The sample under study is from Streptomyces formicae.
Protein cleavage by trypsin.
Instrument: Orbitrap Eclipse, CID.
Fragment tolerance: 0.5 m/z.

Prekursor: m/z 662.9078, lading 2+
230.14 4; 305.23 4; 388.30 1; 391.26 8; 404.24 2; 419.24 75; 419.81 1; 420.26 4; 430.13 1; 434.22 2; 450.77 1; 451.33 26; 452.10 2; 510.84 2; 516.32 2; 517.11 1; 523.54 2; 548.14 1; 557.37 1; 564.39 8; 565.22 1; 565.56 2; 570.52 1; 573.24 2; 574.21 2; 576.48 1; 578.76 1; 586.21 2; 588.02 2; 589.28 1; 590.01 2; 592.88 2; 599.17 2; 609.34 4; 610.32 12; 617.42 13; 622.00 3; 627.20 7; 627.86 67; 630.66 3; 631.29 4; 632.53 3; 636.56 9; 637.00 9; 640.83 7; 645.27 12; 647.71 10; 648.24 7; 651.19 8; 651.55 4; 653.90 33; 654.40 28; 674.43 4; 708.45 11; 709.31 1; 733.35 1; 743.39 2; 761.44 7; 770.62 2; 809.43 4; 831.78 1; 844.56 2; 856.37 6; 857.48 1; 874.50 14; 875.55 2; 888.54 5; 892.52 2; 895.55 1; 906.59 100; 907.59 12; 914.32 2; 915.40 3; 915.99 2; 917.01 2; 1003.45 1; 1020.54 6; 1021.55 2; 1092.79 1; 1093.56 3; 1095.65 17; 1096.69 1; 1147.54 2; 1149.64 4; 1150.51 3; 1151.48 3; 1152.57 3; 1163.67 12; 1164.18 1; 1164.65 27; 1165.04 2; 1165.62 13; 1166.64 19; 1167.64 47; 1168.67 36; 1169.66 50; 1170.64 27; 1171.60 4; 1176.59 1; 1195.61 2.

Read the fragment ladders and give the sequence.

The precursor is at m/z 662.9078, its charge is 2+, and its neutral mass is 1323.801 Da.

Take water plus a proton (19.018) as the start and read the y series from the C-terminus:
y1 451.33: +432.31 = K(+304.21)
y2 564.39: +113.06 = L/I
y3 651.55: +87.16 = S
y4 708.45: +56.90 = G
y5 809.43: +100.98 = T
y6 906.59: +97.16 = P
Taking the last y ion from MH+ leaves 418.22 = N with the terminal +304.21

b series, read from the N-terminus, starting from a proton (1.007):
b1 419.24: +418.23 = N with the terminal +304.21
b3 617.42: +198.18 = possibly P + T, or V + V
b4 674.43: +57.01 = G
b5 761.44: +87.01 = S
b6 874.50: +113.06 = L/I
End of the b ladder to MH+ - H2O: 432.30 = K(+304.21)

The matched peptide is (tmtpro)-NPTGSIK(tmtpro), calculated mass 1323.801 Da. These steps cannot tell L from I.

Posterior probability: 99%
What each peak is: {"a1+": 391.26, "b1+": 419.24, "y1+": 451.33, "y2+": 564.39, "y2+ isotope": 565.22, "b3+": 617.42, "y3+": 651.55, "parent-H2O++": 653.90, "b4+": 674.43, "y4+": 708.45, "y4+ isotope": 709.31, "b5+": 761.44, "y5+": 809.43, "b6+": 874.50, "b6+ isotope": 875.55, "y6-H2O+": 888.54, "y6+": 906.59, "y6+ isotope": 907.59}